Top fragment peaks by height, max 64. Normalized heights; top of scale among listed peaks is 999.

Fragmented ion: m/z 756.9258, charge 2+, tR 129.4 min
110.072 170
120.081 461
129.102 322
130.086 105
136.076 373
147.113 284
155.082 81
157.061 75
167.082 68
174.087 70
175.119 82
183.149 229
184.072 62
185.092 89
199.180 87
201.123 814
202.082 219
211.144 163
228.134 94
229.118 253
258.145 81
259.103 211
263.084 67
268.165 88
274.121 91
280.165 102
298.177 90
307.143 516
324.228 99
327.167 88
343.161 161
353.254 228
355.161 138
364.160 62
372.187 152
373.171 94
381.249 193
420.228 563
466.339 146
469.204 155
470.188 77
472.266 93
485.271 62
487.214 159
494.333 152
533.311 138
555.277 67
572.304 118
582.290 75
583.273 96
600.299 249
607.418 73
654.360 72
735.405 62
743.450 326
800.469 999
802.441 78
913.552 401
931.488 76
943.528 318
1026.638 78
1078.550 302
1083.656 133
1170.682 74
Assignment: DINSGLIGPLIIC(+57.02)K (0.99)
PTMs: carbamidomethylation on C13
Calculated monoisotopic mass: 1511.8382 Da
Mass error: -0.7 ppm
Intensity explained: 68%
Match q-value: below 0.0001
Protein match: Hephaestin (cp, A0A8C4EIT7)
Species: Dicentrarchus labrax
Observed mass: 1511.837 Da
Residues the ladder does not order: D1-I2, P9-L10
Matched peaks: 147.113 (y1), 307.143 (y2), 420.228 (y3), 533.311 (y4), 743.450 (y6), 800.469 (y7), 913.552 (y8), 1026.638 (y9), 1083.656 (y10), 1170.682 (y11), 229.118 (b2), 343.161 (b3), 487.214 (b5), 600.299 (b6), 129.102 (y1-H2O), 130.086 (y1-NH3), 469.204 (b5-H2O), 470.188 (b5-NH3), 582.290 (b6-H2O), 583.273 (b6-NH3), 201.123 (a2), 572.304 (a6), 155.082 (internal GP), 174.087 (internal NS-CO), 183.149 (internal PL-CO), 184.072 (internal NS-H2O), 202.082 (internal NS), 211.144 (internal PL), 228.134 (internal IN), 258.145 (internal SGL), 259.103 (internal NSG), 268.165 (internal IGP), 274.121 (internal IC(+57.02)), 324.228 (internal PLI), 372.187 (internal INSG), 381.249 (internal LIGP)

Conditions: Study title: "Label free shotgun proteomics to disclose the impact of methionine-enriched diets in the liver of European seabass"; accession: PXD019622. The specimen is from Dicentrarchus labrax. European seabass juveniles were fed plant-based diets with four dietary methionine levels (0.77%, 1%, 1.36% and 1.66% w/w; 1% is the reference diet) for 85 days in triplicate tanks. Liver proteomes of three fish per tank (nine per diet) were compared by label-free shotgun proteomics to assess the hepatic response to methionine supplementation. The digest was prepared with trypsin. The experiment used Q Exactive as its mass spectrometer.